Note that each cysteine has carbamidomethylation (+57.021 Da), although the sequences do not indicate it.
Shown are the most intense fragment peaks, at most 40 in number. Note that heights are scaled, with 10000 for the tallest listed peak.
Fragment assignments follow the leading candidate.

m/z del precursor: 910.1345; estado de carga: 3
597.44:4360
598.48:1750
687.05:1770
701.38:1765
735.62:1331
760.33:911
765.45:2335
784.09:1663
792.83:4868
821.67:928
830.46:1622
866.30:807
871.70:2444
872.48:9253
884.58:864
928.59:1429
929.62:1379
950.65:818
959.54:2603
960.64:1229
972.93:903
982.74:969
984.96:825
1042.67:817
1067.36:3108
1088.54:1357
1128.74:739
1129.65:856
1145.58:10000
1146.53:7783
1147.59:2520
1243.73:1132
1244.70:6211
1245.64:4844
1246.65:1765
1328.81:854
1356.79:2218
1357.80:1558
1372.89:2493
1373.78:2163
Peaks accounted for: 597.44 b5; 598.48 b5 M+1; 687.05 y11++; 701.38 y5; 760.33 b21+++; 765.45 b7; 792.83 b15++; 830.46 y6; 872.48 y15++; 928.59 b8; 959.54 y7; 960.64 y7 M+1; 982.74 y17++; 1042.67 b10; 1088.54 y8; 1128.74 y9-NH3; 1129.65 b11; 1145.58 y9; 1146.53 y9 M+1; 1243.73 b12; 1244.70 y10; 1245.64 y10 M+1; 1356.79 b13; 1357.80 b13 M+1
Candidate peptides:
  DRVLLPAYGGSNIKVGEEEYSLYR (0.99)
Modified residues: none; Elemental formula: C122H190N32O39; Precursor error: -1.9 ppm; Explained intensity: 74%; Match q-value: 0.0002; Species: Schizosaccharomyces pombe

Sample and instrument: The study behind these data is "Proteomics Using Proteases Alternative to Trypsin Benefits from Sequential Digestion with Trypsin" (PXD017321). The sample analysed here came from Schizosaccharomyces pombe OY26. Sample conditions: strain: oy26; material: whole cell lysate; extract: in-gel digest with AspN. Proteins were digested with Asp-N. Run on LTQ Orbitrap Elite, fragmented with CID. Fragments were measured at unit resolution, so match them within 0.5 m/z.